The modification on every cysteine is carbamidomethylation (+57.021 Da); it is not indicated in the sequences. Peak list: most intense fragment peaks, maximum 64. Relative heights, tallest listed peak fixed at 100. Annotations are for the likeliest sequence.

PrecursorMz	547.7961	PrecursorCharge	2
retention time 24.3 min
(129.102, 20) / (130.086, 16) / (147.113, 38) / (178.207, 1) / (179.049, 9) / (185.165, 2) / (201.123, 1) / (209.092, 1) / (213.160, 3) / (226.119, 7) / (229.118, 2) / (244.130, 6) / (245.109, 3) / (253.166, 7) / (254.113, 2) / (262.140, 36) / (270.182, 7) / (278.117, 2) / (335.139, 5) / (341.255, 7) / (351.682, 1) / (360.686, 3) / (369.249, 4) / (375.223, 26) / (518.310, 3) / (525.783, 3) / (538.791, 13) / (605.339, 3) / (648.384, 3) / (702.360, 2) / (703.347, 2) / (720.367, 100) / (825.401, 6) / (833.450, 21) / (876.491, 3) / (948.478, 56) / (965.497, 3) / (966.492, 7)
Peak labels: 147.113 [y1 +K], 262.140 [y2 +D], 375.223 [y3 +I], 825.401 [y7], 518.310 [b4], 605.339 [b5 +S], 720.367 [b6 +D], 360.686 [b6^2], 833.450 [b7 +I], 948.478 [b8 +D], 129.102 [y1-18], 130.086 [y1-17], 244.130 [y2-18], 253.166 [b2-17], 702.360 [b6-18], 703.347 [b6-17], 351.682 [b6-18^2], 538.791 [precursor-18^2], 201.123 [int DI-28], 229.118 [int DI]
ID: LRTFSDIDK - confident
Theoretical neutral mass: 1093.5768 Da
Mass error: +0.8 ppm
Explained intensity: 83%
Cleavages seen: 6 of 8
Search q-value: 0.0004
Measured neutral mass: 1093.578 Da

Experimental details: The sample: run type: standard; material: synthetic tryptic peptide pool. Mass spectrometer Orbitrap Fusion ETD, fragmentation HCD. Origin: chemical peptide synthesis.